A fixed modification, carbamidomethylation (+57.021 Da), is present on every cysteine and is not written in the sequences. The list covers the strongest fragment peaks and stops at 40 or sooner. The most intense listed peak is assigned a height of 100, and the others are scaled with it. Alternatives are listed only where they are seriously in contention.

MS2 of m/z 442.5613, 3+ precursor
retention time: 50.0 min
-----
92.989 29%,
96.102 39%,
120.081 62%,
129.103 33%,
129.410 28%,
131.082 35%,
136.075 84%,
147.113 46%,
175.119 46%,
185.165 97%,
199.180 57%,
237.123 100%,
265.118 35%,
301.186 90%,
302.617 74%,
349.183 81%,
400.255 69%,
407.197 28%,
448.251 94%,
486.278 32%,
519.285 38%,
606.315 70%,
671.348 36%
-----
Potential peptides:
  TYAAEIASAVSSR, probability 99%
Modified residues: none
Chemical formula: C56H92N16O21
Monoisotopic mass: 1324.6623 Da
Precursor mass error: -0.2 ppm
Backbone bonds with an ion: 7 of 12
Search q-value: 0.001
Source protein: Ribosomal protein L32e (ASPBRDRAFT_162626, A0A1L9U5G0)
Location: 92-104
Taxon: Aspergillus brasiliensis
Assigned peaks: a2 at 237.123 | y4 at 448.251 | immonium Y at 136.075 | y3 at 349.183 | y6 at 606.315 | y1 at 175.119 | y5 at 519.285 | b2 at 265.118 | b4 at 407.197

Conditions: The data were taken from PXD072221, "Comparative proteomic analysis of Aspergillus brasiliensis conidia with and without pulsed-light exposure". organism=Aspergillus brasiliensis CBS 101740. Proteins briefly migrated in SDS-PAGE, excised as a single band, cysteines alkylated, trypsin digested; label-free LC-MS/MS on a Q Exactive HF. The sample was digested using trypsin. Instrument | Q Exactive HF.